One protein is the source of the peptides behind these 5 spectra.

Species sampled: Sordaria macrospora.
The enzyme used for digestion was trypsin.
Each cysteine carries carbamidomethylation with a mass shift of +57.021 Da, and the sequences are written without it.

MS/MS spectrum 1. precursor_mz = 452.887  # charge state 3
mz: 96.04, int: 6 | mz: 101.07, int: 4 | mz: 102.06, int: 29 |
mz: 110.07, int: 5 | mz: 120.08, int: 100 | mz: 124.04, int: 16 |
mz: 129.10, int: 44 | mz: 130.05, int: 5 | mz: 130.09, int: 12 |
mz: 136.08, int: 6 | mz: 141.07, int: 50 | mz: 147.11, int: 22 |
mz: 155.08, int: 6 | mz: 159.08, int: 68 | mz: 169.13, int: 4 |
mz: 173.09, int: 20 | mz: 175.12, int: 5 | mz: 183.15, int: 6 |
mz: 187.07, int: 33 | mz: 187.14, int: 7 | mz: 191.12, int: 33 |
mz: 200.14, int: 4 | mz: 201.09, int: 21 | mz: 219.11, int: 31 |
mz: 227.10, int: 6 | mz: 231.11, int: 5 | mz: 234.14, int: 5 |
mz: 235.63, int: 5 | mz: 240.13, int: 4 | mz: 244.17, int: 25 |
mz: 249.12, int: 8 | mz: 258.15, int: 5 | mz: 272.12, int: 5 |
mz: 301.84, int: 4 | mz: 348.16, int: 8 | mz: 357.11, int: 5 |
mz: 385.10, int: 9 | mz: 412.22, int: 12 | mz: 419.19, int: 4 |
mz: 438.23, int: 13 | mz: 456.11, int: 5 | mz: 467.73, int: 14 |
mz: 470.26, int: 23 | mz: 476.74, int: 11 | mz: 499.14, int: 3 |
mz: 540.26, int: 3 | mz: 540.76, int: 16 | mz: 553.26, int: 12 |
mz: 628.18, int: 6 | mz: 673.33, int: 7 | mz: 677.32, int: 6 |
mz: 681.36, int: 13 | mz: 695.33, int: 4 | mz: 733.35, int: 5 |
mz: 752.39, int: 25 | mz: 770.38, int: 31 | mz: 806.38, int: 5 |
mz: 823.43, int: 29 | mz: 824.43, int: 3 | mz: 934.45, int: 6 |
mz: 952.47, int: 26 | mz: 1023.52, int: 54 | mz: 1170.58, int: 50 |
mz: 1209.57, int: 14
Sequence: GEFAEAAKDYQK - 0.99
Interpreted peaks:
m/z 147.11: y1+ +K
m/z 438.23: y3+ +YQ
m/z 553.26: y4+ +D
m/z 681.36: y5+ +K
m/z 752.39: y6+ +A
m/z 823.43: y7+ +A
m/z 412.22: y7++
m/z 952.47: y8+ +E
m/z 476.74: y8++
m/z 1023.52: y9+ +A
m/z 1170.58: y10+ +F
m/z 187.07: b2+ +GE
m/z 129.10: y1-H2O+
m/z 130.09: y1-NH3+
m/z 258.15: y2-NH3+
m/z 934.45: y8-H2O+
m/z 467.73: y8-H2O++
m/z 159.08: a2+
m/z 173.09: internal AE-CO
m/z 191.12: internal FA-CO
m/z 200.14: internal AK
m/z 201.09: internal AE
m/z 219.11: internal FA
m/z 272.12: internal AEA
m/z 348.16: internal EFA
m/z 419.19: internal FAEA
m/z 101.07: imm. Q
m/z 102.06: imm. E
m/z 120.08: imm. F
m/z 136.08: imm. Y

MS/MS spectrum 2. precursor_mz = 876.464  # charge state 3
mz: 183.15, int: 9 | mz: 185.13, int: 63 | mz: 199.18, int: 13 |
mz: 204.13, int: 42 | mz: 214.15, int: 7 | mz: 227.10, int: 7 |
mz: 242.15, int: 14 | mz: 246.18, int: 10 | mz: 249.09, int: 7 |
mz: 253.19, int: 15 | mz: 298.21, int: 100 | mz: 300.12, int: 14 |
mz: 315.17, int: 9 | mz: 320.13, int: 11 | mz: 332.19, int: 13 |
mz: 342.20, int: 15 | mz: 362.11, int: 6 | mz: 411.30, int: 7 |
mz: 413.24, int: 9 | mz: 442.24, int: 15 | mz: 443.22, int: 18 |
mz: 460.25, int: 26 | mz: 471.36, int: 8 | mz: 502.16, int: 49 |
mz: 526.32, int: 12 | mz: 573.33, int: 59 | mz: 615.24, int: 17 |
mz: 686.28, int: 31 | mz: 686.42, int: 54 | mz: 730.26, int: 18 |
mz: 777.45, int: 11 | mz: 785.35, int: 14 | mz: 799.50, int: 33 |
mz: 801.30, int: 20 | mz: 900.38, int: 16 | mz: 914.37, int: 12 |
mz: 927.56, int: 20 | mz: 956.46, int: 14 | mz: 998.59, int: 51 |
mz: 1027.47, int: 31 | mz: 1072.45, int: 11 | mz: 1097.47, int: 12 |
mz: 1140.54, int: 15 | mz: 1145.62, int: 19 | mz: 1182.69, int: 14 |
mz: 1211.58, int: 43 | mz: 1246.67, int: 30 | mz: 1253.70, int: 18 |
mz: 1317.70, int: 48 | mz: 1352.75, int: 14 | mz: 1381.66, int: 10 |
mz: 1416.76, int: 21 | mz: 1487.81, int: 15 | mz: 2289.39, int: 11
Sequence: ALIIDPECDIAVATM[Oxidation]AQLLLQQGK - 0.99
Interpreted peaks:
m/z 204.13: y2+ +GK
m/z 332.19: y3+ +Q
m/z 460.25: y4+ +Q
m/z 573.33: y5+ +L
m/z 686.42: y6+ +L
m/z 799.50: y7+ +L
m/z 927.56: y8+ +Q
m/z 998.59: y9+ +A
m/z 1145.62: y10+ +M[Oxidation]
m/z 1246.67: y11+ +T
m/z 1317.70: y12+ +A
m/z 1416.76: y13+ +V
m/z 1487.81: y14+ +A
m/z 185.13: b2+ +AL
m/z 298.21: b3+ +I
m/z 411.30: b4+ +I
m/z 526.32: b5+ +D
m/z 1027.47: b9+
m/z 1140.54: b10+ +I
m/z 1211.58: b11+ +A
m/z 315.17: y3-NH3+
m/z 442.24: y4-H2O+
m/z 443.22: y4-NH3+
m/z 214.15: internal QL-CO
m/z 227.10: internal PE
m/z 242.15: internal QL
m/z 249.09: internal TM[Oxidation]
m/z 320.13: internal ATM[Oxidation]
m/z 342.20: internal IID
m/z 502.16: internal DPEC
m/z 615.24: internal PECDI

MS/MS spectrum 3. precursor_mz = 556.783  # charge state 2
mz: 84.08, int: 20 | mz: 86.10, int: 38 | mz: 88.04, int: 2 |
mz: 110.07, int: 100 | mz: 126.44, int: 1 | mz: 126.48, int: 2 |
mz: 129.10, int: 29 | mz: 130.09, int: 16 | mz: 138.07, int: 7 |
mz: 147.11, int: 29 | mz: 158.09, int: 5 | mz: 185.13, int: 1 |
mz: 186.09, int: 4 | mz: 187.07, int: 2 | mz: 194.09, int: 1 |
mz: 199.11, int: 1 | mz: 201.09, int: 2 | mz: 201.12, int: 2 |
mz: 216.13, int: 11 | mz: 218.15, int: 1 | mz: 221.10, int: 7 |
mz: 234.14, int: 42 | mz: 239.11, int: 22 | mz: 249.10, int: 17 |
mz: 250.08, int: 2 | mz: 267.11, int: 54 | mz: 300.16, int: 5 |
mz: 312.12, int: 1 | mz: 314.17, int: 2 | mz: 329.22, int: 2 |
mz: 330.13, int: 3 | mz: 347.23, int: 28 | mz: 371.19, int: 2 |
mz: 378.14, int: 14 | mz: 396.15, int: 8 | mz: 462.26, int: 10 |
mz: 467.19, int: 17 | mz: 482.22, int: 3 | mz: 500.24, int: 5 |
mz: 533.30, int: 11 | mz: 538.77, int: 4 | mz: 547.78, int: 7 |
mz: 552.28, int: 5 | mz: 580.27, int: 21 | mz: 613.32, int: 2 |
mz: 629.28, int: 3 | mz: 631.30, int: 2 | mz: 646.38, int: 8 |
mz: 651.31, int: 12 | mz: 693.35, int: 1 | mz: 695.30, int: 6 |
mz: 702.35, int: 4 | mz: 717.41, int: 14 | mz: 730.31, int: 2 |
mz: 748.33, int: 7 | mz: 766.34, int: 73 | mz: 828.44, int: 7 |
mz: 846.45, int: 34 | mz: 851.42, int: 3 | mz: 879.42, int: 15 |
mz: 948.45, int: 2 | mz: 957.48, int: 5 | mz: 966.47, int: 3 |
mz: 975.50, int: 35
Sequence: HEEALADLSK - 0.99
Interpreted peaks:
m/z 147.11: y1+ +K
m/z 234.14: y2+ +S
m/z 347.23: y3+ +L
m/z 462.26: y4+ +D
m/z 533.30: y5+ +A
m/z 646.38: y6+ +L
m/z 717.41: y7+ +A
m/z 846.45: y8+ +E
m/z 975.50: y9+ +E
m/z 267.11: b2+ +HE
m/z 396.15: b3+ +E
m/z 467.19: b4+ +A
m/z 580.27: b5+ +L
m/z 651.31: b6+ +A
m/z 766.34: b7+ +D
m/z 879.42: b8+ +L
m/z 129.10: y1-H2O+
m/z 130.09: y1-NH3+
m/z 216.13: y2-H2O+
m/z 329.22: y3-H2O+
m/z 828.44: y8-H2O+
m/z 957.48: y9-H2O+
m/z 249.10: b2-H2O+
m/z 378.14: b3-H2O+
m/z 748.33: b7-H2O+
m/z 239.11: a2+
m/z 552.28: a5+
m/z 547.78: p-H2O++
m/z 185.13: internal AL
m/z 187.07: internal AD
m/z 201.09: internal EA
m/z 201.12: internal LS
m/z 300.16: internal LAD
m/z 312.12: internal EEA-H2O
m/z 330.13: internal EEA
m/z 371.19: internal ALAD
m/z 84.08: imm. K-NH3
m/z 86.10: imm. L/I
m/z 88.04: imm. D
m/z 110.07: imm. H

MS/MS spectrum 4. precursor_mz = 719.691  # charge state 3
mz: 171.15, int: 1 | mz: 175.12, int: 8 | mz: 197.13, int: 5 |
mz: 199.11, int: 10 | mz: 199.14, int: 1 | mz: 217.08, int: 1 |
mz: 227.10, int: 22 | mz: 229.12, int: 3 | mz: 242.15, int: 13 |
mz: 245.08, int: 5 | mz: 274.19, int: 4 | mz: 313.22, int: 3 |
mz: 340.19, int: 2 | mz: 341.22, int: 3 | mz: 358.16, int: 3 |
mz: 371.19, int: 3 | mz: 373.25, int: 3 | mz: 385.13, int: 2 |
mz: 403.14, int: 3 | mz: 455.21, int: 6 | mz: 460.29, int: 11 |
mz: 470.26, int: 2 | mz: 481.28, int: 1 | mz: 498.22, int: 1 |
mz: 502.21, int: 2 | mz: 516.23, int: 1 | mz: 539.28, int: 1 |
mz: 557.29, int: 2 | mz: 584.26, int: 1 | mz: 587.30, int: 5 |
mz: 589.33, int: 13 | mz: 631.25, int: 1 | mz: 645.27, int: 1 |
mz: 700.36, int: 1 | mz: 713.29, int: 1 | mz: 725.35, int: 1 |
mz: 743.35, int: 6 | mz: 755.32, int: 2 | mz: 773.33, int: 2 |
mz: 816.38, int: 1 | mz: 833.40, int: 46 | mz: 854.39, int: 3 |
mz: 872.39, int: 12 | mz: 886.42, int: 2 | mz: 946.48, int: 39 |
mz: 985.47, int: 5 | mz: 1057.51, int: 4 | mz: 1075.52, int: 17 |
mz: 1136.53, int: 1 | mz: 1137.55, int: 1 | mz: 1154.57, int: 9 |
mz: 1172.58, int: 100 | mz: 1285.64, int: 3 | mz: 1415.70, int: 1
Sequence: AAVVESADELPEIDEESVVR - 0.99
Interpreted peaks:
m/z 175.12: y1+ +R
m/z 274.19: y2+ +V
m/z 373.25: y3+ +V
m/z 460.29: y4+ +S
m/z 589.33: y5+ +E
m/z 833.40: y7+ +DE
m/z 946.48: y8+ +I
m/z 1075.52: y9+ +E
m/z 1172.58: y10+ +P
m/z 242.15: b3+ +AAV
m/z 341.22: b4+ +V
m/z 470.26: b5+ +E
m/z 557.29: b6+ +S
m/z 743.35: b8+ +AD
m/z 872.39: b9+ +E
m/z 985.47: b10+ +L
m/z 700.36: y6-H2O+
m/z 816.38: y7-NH3+
m/z 1057.51: y9-H2O+
m/z 1154.57: y10-H2O+
m/z 539.28: b6-H2O+
m/z 725.35: b8-H2O+
m/z 854.39: b9-H2O+
m/z 313.22: a4+
m/z 171.15: internal VV-CO
m/z 199.11: internal PE-CO
m/z 199.14: internal VV
m/z 217.08: internal ES
m/z 227.10: internal PE
m/z 229.12: internal VE
m/z 245.08: internal DE
m/z 340.19: internal ELP
m/z 358.16: internal DEL
m/z 403.14: internal ESAD
m/z 455.21: internal DELP
m/z 584.26: internal PEIDE
m/z 713.29: internal PEIDEE

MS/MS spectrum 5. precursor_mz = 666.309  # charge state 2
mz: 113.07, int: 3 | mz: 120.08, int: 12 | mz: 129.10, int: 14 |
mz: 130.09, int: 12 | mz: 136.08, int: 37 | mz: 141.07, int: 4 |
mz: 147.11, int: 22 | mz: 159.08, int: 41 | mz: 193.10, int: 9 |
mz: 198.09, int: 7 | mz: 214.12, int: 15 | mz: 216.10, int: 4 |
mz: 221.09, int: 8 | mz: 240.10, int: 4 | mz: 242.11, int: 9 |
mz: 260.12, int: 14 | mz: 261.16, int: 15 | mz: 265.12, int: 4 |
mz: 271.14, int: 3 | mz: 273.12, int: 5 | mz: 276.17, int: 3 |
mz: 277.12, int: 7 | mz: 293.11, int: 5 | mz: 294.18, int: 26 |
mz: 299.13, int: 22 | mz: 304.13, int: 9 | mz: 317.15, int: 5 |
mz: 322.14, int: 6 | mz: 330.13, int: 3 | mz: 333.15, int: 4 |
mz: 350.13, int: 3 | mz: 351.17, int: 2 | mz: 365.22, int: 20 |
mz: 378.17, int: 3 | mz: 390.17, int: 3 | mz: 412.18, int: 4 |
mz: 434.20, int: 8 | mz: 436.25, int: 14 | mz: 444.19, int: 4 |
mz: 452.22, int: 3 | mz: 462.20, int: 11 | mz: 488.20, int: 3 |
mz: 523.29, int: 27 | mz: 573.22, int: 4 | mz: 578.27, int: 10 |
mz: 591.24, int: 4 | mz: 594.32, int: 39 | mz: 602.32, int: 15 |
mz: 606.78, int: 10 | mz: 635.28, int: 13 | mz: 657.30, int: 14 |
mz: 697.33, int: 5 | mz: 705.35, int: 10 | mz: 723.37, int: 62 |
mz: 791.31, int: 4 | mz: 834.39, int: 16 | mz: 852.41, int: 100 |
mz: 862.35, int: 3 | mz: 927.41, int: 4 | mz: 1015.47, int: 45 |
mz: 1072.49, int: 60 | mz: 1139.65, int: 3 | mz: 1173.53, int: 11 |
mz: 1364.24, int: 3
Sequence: TGTGYEEASAAFK - 0.99
Interpreted peaks:
m/z 147.11: y1+ +K
m/z 294.18: y2+ +F
m/z 365.22: y3+ +A
m/z 436.25: y4+ +A
m/z 523.29: y5+ +S
m/z 594.32: y6+ +A
m/z 723.37: y7+ +E
m/z 852.41: y8+ +E
m/z 1015.47: y9+ +Y
m/z 1072.49: y10+ +G
m/z 1173.53: y11+ +T
m/z 159.08: b2+ +TG
m/z 260.12: b3+ +T
m/z 317.15: b4+ +G
m/z 129.10: y1-H2O+
m/z 130.09: y1-NH3+
m/z 276.17: y2-H2O+
m/z 705.35: y7-H2O+
m/z 834.39: y8-H2O+
m/z 578.27: y11-H2O++
m/z 606.78: y12-H2O++
m/z 141.07: b2-H2O+
m/z 242.11: b3-H2O+
m/z 299.13: b4-H2O+
m/z 462.20: b5-H2O+
m/z 591.24: b6-H2O+
m/z 791.31: b8-H2O+
m/z 657.30: p-H2O++
m/z 193.10: internal GY-CO
m/z 198.09: internal GTG-H2O
m/z 216.10: internal GTG
m/z 221.09: internal GY
m/z 265.12: internal YE-CO
m/z 293.11: internal YE
m/z 304.13: internal TGY-H2O
m/z 322.14: internal TGY
m/z 330.13: internal EEA
m/z 350.13: internal GYE
m/z 120.08: imm. F
m/z 136.08: imm. Y

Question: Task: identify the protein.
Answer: TOM70 protein (SMACR_07824, A0A8S8ZQ78).

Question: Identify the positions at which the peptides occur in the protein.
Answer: AAVVESADELPEIDEESVVR (107-126), TGTGYEEASAAFK (315-327), HEEALADLSK (356-365), GEFAEAAKDYQK (422-433), ALIIDPECDIAVATMAQLLLQQGK (543-566).

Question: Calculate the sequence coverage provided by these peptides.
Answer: 13% of the sequence (79 out of 624 residues).